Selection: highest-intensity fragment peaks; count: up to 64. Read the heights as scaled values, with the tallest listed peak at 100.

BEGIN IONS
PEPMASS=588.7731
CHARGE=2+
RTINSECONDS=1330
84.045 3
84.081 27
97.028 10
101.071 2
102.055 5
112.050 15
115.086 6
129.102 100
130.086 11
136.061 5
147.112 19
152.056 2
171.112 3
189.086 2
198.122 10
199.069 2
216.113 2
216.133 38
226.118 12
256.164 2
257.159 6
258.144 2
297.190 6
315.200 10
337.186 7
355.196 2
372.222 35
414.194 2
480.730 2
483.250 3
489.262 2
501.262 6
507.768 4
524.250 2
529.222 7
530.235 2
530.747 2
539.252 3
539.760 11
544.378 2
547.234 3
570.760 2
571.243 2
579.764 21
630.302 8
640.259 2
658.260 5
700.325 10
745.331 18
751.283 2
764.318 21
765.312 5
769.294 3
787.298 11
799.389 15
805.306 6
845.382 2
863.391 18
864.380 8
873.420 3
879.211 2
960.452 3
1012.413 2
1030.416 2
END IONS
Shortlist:
1) ESSKDEEPQK (confident, 99%)
PTMs: none
Molecular formula: C47H77N13O22
Calculated mass: 1175.5306 Da
Precursor mass error: +0.9 ppm
Share of listed intensity explained: 56%
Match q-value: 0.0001
Protein: Microtubule-associated protein 2 (Map2, P15146)
Location: 365-374
Protein's organism: Rattus norvegicus
Measured neutral mass: 1175.532 Da
Stretches of unproven order: P8-Q9
Annotated peaks: 84.045 imm(E-18), 84.081 imm(K-17), 101.071 imm(Q), 102.055 a1, 129.102 y1-18, 130.086 y1-17, 147.112 y1, 189.086 a2, 199.069 b2-18, 257.159 y2-18, 258.144 y2-17, 355.196 y3-17, 372.222 y3, 414.194 b4-18, 480.730 y8^2+, 483.250 y4-18, 501.262 y4, 524.250 y9^2+, 529.222 b5-18, 547.234 b5, 579.764 parent-18^2+, 630.302 y5, 658.260 b6-18, 745.331 y6, 787.298 b7-18, 805.306 b7, 873.420 y7, 960.452 y8, 1012.413 b9-18, 1030.416 b9

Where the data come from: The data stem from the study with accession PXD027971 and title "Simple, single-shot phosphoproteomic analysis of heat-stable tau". The study's record names Macaca mulatta and Rattus norvegicus. Cleavage enzyme: trypsin. Data were collected on Q Exactive.